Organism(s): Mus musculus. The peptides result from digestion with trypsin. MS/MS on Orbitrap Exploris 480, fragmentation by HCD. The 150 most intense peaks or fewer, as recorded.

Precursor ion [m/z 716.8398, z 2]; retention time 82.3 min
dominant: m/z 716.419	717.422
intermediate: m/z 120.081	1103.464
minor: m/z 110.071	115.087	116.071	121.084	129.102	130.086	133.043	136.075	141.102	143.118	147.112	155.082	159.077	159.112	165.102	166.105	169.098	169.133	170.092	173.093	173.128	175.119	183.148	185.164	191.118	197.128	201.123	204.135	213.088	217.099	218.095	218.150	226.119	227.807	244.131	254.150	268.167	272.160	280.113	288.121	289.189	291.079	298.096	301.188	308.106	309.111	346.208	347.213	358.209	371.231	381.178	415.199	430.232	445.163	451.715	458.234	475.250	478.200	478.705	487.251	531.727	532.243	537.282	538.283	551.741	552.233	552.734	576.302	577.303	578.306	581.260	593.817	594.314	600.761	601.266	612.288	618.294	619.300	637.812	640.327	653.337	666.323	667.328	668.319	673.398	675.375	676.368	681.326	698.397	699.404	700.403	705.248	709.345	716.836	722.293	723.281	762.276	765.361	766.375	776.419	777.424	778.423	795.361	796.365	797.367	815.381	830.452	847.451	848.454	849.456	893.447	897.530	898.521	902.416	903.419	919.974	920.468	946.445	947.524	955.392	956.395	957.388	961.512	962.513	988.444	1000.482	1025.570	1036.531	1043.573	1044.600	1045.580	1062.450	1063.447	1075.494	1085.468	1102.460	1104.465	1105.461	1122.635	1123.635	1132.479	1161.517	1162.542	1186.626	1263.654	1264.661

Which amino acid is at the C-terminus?
K = lysine.

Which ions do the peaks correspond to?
[(147.11, "y1 +K"), (204.14, "y2 +G"), (301.19, "y3 +P"), (358.21, "y4 +G"), (487.25, "y5 +E"), (618.29, "y6 +M"), (765.36, "y7 +F"), (902.42, "y8 +H"), (451.72, "y8++"), (1062.45, "y9 +C[+57.0215]"), (531.73, "y9++"), (1161.52, "y10 +V"), (581.26, "y10++"), (637.81, "y11++ +L"), (681.33, "y12++ +S"), (159.08, "b2 +AS"), (272.16, "b3 +L"), (371.23, "b4 +V"), (668.32, "b6 +C[+57.0215]H"), (815.38, "b7 +F"), (946.45, "b8 +M"), (1132.48, "b10 +EG"), (129.10, "y1-H2O"), (130.09, "y1-NH3"), (254.15, "b3-H2O"), (640.33, "a6"), (716.84, "precursor++"), (445.16, "internal C[+57.0215]HF"), (110.07, "imm H"), (120.08, "imm F"), (133.04, "imm C(cam)"), (121.08, "imm F iso1"), (619.30, "y6 iso1"), (903.42, "y8 iso1"), (1063.45, "y9 iso1")]

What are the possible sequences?
ASLVC[+57.0215]HFMEGPGK (confident, 99%)

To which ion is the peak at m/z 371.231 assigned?
Ion: b4. m/z: 371.231. Corresponds to the first 4 residues (ASLV), charge 1+.

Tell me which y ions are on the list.
y1, y2, y3, y4, y5, y6, y7, y8, y9, y10, y11 and y12.